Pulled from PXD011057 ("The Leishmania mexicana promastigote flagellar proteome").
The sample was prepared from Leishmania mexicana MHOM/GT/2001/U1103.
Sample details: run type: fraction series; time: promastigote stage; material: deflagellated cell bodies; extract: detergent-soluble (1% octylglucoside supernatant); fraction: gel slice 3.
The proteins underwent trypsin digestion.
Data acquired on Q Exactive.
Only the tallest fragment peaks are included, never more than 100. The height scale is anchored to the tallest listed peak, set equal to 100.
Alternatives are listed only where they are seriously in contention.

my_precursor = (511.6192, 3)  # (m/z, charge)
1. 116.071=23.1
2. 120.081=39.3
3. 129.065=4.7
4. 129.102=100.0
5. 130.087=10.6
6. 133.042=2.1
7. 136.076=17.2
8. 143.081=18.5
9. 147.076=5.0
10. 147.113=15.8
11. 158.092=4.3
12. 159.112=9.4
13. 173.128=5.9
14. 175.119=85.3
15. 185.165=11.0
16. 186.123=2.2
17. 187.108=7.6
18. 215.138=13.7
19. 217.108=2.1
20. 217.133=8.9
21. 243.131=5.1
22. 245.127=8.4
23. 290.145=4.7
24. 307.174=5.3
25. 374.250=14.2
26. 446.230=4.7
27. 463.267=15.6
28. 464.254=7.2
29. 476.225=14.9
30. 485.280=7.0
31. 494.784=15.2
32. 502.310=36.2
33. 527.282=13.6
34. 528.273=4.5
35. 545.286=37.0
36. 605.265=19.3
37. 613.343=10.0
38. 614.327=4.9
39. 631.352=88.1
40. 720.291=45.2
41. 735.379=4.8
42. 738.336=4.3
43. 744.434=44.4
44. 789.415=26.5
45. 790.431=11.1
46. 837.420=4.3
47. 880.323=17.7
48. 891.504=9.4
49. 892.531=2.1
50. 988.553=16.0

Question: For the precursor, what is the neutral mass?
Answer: Neutral mass: 1531.836 Da; formula: (m/z − 1.00728) × 3.

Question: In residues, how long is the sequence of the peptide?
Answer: 13 amino acid residues.

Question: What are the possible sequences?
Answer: KLESSPFIEQAKR (prob. 99%)

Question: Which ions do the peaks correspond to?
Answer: 120.081 [imm(F)] | 158.092 [y1-NH3] | 175.119 [y1] | 215.138 [internal LE-CO] | 217.133 [internal PF-CO] | 243.131 [internal LE] | 245.127 [internal PF] | 307.174 [y5-H2O++] | 374.250 [y3] | 485.280 [y4-NH3] | 494.784 [y8++] | 502.310 [y4] | 527.282 [b5-H2O] | 528.273 [b5-NH3] | 545.286 [b5] | 613.343 [y5-H2O] | 614.327 [y5-NH3] | 631.352 [y5] | 744.434 [y6] | 789.415 [b7] | 891.504 [y7] | 988.553 [y8]

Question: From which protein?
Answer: Heat shock protein 83-1 (LMXM_32_0312, E9B3L2), residues 473 to 485.